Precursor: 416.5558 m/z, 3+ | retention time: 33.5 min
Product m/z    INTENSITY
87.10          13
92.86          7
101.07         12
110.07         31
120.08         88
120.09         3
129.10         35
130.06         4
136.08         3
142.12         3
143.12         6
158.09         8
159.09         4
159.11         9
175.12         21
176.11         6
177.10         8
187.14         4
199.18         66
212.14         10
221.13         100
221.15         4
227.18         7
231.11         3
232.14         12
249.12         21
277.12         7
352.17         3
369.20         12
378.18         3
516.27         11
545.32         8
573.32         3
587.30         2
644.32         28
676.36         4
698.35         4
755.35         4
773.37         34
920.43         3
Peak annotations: {"y1 +R": 175.12, "y2 +G": 232.14, "y3 +H": 369.20, "y4 +F": 516.27, "y5 +A": 587.30, "y6 +G": 644.32, "y7 +E": 773.37, "y8 +F": 920.43, "b2 +LI": 227.18, "y1-NH3": 158.09, "y3-NH3": 352.17, "y7-H2O": 755.35, "y7-H2O++": 378.18, "a2": 199.18, "int(TF-CO)": 221.13, "int(TF-H2O)": 231.11, "int(TF)": 249.12, "int(FE)": 277.12, "imm. H": 110.07, "imm. F": 120.08}
Assignment: LITFEGAFHGR (prob. 99%)
Modified residues: none
Elemental formula: C58H86N16O15
Theoretical neutral mass: 1246.6459 Da
Backbone bonds with an ion: 9 of 10
Precursor neutral mass: 1246.646 Da
Residues whose order the peaks leave open: none

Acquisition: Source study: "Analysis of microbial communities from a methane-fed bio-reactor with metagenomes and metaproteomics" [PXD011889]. Conditions of this sample: organism: bioreactor microbial community (Methylocystis, Pseudoxanthomonas, Meiothermus); treatment: methane with selenate as electron acceptor. Enzymatic digestion was performed using trypsin. Acquired on Q Exactive Plus with HCD.